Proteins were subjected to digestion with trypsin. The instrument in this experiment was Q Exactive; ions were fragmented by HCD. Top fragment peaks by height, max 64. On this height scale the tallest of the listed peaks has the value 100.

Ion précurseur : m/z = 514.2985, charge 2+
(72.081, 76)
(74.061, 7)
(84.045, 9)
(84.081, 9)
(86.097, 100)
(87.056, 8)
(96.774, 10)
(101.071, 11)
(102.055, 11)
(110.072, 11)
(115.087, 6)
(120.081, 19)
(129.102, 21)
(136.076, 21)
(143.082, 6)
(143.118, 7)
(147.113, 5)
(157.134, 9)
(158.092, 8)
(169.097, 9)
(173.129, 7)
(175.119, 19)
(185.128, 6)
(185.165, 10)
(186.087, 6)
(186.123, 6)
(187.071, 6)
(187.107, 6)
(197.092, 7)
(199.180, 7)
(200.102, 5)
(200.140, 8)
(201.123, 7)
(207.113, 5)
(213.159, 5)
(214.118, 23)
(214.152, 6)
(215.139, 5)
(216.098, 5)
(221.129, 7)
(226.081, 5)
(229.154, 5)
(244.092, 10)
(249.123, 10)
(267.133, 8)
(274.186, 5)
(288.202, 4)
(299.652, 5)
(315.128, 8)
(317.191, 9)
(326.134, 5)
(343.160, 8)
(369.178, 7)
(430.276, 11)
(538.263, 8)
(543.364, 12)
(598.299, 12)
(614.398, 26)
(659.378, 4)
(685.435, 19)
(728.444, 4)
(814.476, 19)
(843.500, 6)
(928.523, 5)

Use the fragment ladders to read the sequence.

Converting the precursor at m/z 514.2985 (2+) to neutral mass gives 1026.582 Da.

y ladder, read from the C-terminal end, beginning with water plus a proton (19.018):
y1 175.119: +156.101 = R
y3 317.191: +142.072 = a gap consistent with A + A
y4 430.276: +113.085 = L/I
y5 543.364: +113.088 = L/I
y6 614.398: +71.034 = A
y7 685.435: +71.037 = A
y8 814.476: +129.041 = E
y9 928.523: +114.047 = N
Last y -> MH+ (whole peptide): 99.07 = V

Reading the b ions from the N-terminus, with a proton (1.007) as the start:
b2 214.118: +213.111 = maybe G + R, or N + V; order not shown
b3 343.160: +129.042 = E

Partial sequence: VNEAALL[142.072 Da]R. Any L could be I.

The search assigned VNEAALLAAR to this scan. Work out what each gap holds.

142.072: AA, 142.074 by calculation
Its calculated mass is 1026.582 Da, and the precursor gives 1026.582.

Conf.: 0.99
Identified fragments: {"V immonium": 72.081, "E-18 immonium": 84.045, "L/I immonium": 86.097, "N immonium": 87.056, "E immonium": 102.055, "internal-AA-28": 115.087, "internal-AA": 143.082, "internal-AL-28": 157.134, "y_1-17": 158.092, "y_1": 175.119, "internal-AL": 185.128, "a_2": 186.123, "b_2-17": 197.092, "b_2": 214.118, "internal-NE-28": 216.098, "internal-NE-18": 226.081, "internal-NE": 244.092, "internal-NEA": 315.128, "y_3": 317.191, "b_3-17": 326.134, "b_3": 343.160, "y_4": 430.276, "y_5": 543.364, "y_6": 614.398, "y_7": 685.435, "y_8": 814.476, "y_9": 928.523}